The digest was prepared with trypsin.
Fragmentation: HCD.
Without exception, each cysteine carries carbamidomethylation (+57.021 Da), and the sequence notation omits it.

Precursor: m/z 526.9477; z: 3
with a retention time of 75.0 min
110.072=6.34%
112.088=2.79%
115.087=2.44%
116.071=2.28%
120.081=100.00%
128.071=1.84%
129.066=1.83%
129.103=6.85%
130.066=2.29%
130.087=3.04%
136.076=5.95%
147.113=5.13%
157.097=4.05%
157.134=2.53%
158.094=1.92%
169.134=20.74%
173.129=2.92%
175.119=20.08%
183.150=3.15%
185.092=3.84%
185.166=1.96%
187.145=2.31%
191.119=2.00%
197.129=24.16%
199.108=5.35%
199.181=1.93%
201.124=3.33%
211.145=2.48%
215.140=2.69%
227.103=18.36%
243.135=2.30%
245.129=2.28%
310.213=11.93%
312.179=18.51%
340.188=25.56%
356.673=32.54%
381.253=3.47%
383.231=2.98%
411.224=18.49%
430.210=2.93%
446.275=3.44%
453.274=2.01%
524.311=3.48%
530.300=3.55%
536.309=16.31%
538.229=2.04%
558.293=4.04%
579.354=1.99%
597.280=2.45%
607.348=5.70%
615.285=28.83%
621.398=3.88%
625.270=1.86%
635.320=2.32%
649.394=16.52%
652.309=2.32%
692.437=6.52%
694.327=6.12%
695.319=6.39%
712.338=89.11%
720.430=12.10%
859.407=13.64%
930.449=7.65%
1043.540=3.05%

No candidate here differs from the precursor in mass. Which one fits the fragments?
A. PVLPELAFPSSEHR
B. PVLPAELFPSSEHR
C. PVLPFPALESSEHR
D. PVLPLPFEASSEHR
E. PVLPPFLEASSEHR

A, namely PVLPELAFPSSEHR.

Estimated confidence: 0.99
Fragment ions: 110.072 -> imm(H), 112.088 -> imm(R-NH3), 120.081 -> imm(F), 157.097 -> int. PS-CO, 158.094 -> y1-NH3, 169.134 -> a2, 175.119 -> y1, 183.150 -> int. LP-CO, 185.092 -> int. PS, 197.129 -> b2, 199.108 -> int. PE-CO, 211.145 -> int. LP, 215.140 -> int. EL-CO, 227.103 -> int. PE, 243.135 -> int. EL, 245.129 -> int. FP, 310.213 -> b3, 312.179 -> y2, 340.188 -> int. LPE, 356.673 -> y6^2+, 411.224 -> int. PELA, 430.210 -> y7^2+, 453.274 -> int. LPEL, 536.309 -> b5, 538.229 -> int. PSSEH, 558.293 -> int. PELAF, 597.280 -> y5-H2O, 615.285 -> y5, 621.398 -> a6, 635.320 -> y11^2+, 649.394 -> b6, 692.437 -> a7, 694.327 -> y6-H2O, 695.319 -> y6-NH3, 712.338 -> y6, 720.430 -> b7, 859.407 -> y7, 930.449 -> y8